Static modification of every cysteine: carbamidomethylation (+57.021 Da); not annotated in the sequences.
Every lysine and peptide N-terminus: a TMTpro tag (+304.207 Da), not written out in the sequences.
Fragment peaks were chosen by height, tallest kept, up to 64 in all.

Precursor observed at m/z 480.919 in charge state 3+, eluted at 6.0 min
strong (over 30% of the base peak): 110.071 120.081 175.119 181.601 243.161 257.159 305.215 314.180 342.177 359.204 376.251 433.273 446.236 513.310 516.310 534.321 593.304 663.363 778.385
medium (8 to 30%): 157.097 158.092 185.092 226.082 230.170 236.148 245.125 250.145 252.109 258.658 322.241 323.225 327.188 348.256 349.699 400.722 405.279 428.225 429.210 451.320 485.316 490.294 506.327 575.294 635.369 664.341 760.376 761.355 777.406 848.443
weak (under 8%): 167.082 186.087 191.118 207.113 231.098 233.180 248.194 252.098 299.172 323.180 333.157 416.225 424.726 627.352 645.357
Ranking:
- QTENAFSPSR (very strong)
Modified residues: only the fixed ones
Monoisotopic mass: 1439.7329 Da
Bonds covered: 8 of 9
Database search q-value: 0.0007
Protein: Caldesmon 1 (Cald1, E9QA16)
Position in protein: 248-257
Observed mass: 1439.735 Da
Stretches of unproven order: P8-S9
Annotated peaks: 433.27 is b1; 446.24 is y4; 593.30 is y5; 120.08 is immonium F; 663.36 is b3; 778.39 is y7; 305.22 is cleaved tag; 359.20 is y3; 534.32 is b2; 516.31 is b2-H2O; 175.12 is y1; 342.18 is y3-NH3; 777.41 is b4; 664.34 is y6; 158.09 is y1-NH3; 575.29 is y5-H2O; 185.09 is int SP; 848.44 is b5; 405.28 is a1; 429.21 is y4-NH3; 506.33 is a2; 428.23 is y4-H2O; 635.37 is a3; 761.36 is y7-NH3; 760.38 is b4-NH3; 245.13 is y2-NH3; 157.10 is int SP-CO; 186.09 is int NA; 333.16 is int NAF; 231.10 is int TE; 167.08 is int SP-H2O; 645.36 is b3-H2O

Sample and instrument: Sample origin: Mus musculus. The sample: multiplex: pooled TMTpro-16plex channels of mixed experimental conditions. Proteins were subjected to digestion with trypsin. Spectra were acquired by HCD fragmentation; the instrument was Orbitrap Eclipse.